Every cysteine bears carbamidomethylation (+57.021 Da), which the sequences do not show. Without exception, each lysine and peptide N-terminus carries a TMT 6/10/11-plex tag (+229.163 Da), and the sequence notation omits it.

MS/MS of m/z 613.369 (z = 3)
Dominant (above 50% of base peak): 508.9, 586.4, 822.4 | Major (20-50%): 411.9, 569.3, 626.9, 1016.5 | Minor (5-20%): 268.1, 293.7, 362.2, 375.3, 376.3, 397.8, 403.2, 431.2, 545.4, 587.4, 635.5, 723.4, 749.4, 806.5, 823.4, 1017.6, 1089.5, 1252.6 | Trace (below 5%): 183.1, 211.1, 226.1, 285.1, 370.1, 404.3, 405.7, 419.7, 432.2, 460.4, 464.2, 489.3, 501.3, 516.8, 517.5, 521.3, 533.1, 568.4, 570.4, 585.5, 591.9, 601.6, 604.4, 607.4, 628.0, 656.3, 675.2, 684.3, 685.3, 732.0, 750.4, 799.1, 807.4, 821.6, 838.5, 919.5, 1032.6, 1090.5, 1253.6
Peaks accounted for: 489.3 -> y2 | 586.4 -> y3 | 293.7 -> y3^2 | 749.4 -> y4 | 375.3 -> y4^2 | 806.5 -> y5 | 1016.5 -> y7 | 508.9 -> y7^2 | 635.5 -> y10^2 | 569.3 -> b4 | 723.4 -> b6 | 362.2 -> b6^2 | 822.4 -> b7 | 411.9 -> b7^2 | 1032.6 -> b9 | 516.8 -> b9^2 | 1089.5 -> b10 | 545.4 -> b10^2 | 1252.6 -> b11 | 626.9 -> b11^2 | 732.0 -> b13^2 | 403.2 -> b7-18^2 or b7-17^2 | 607.4 -> p-18^3 | 570.4 -> b4 isotope | 587.4 -> y3 isotope | 750.4 -> y4 isotope | 807.4 -> y5 isotope | 823.4 -> b7 isotope | 1017.6 -> y7 isotope | 1090.5 -> b10 isotope | 1253.6 -> b11 isotope
Rank 1: GGPQPGVPLGYPIK
Confidence: almost certain
Other candidates: none found
Bonds covered: 8 of 13 | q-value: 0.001 | Organism: Homo sapiens | Cleavage: one end was not made by the enzyme | Order taken from the database: G1-Q4, P5-G6, P8-L9

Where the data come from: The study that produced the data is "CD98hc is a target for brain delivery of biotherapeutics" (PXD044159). Sample source (organism): Homo sapiens. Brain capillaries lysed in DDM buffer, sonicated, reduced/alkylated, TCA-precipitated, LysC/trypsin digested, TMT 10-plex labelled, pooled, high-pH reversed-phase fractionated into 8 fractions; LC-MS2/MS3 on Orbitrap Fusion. Digested with trypsin. Instrument = Orbitrap Fusion; fragmentation = CID. Low-resolution MS/MS; allow 0.5 m/z on fragment masses.